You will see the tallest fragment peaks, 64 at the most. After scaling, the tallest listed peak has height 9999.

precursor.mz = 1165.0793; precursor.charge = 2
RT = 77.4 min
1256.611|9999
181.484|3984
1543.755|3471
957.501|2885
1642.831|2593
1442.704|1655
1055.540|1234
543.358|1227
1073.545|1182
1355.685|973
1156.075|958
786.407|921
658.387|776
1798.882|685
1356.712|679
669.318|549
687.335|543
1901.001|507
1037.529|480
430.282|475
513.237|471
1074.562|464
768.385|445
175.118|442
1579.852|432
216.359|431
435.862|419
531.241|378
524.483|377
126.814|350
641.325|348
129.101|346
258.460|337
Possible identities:
1) EDKGTGVVTSVPSDSPDDIAALR 99%
Calculated mass: 2328.1445 Da; Organism: Homo sapiens; Precursor neutral mass: 2328.144 Da; Order not shown by the fragments: E1-T5, G6-V7, P12-D14, S15-D17, A20-L22
Ions assigned: y1 = 175.118; y4 = 430.282; b5-18 = 513.237; b5 = 531.241; y5 = 543.358; y6 = 658.387; b7-18 = 669.318; b7 = 687.335; b8-18 = 768.385; b8 = 786.407; y9 = 957.501; b11-18 = 1055.540; b11 = 1073.545; precursor-18^2 = 1156.075; y12 = 1256.611; y13 = 1355.685; y14 = 1442.704; y15 = 1543.755; y16 = 1642.831

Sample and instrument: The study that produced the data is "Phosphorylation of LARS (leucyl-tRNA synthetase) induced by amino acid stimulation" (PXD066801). Species of origin: Homo sapiens. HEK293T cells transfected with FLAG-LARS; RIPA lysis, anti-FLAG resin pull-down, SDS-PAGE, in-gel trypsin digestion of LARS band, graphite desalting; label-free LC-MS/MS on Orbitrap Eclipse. Recorded for this sample: strain: HEK293T; material: cells; genotype: overexpression of FLAG-tagged LARS; extract: anti-FLAG affinity purification, in-gel digest of LARS band. The proteins were cleaved with trypsin. Spectra from Orbitrap Eclipse.